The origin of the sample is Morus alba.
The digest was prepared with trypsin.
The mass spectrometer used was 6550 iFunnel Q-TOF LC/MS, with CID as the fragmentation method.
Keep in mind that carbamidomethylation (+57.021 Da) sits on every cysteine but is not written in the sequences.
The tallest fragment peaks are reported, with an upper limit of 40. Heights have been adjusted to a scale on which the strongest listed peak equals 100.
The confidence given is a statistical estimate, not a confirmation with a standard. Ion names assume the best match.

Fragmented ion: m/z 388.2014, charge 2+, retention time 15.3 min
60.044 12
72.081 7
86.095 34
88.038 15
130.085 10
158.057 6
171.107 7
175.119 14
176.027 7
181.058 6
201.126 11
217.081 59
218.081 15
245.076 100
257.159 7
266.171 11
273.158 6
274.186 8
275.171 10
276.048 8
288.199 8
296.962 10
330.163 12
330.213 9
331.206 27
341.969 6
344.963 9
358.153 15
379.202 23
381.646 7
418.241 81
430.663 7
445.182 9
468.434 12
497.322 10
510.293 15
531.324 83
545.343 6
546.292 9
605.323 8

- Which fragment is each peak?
  y1 +R 175.119; y2 +V 274.186; y3 +G 331.206; y4 +S 418.241; y5 +I 531.324; b2 +DE 245.076; y2-NH3 257.159; a1 88.038; a2 217.081; a3 330.163; precursor-H2O++ 379.202; imm S 60.044; imm V 72.081; imm L/I 86.095

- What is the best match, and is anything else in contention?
  DEISGVR (0.99)

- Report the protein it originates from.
  Pyruvate dehydrogenase E1 component subunit alpha (L484_027852, W9RNK6, Morus notabilis), residues 239 to 245 (other genes whose proteins hold it: 1).

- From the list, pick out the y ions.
  y1, y2, y3, y4 and y5.

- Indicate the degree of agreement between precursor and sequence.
  The m/z calculates to 388.2009, so the error is +1.4 ppm.

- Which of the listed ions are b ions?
  b2.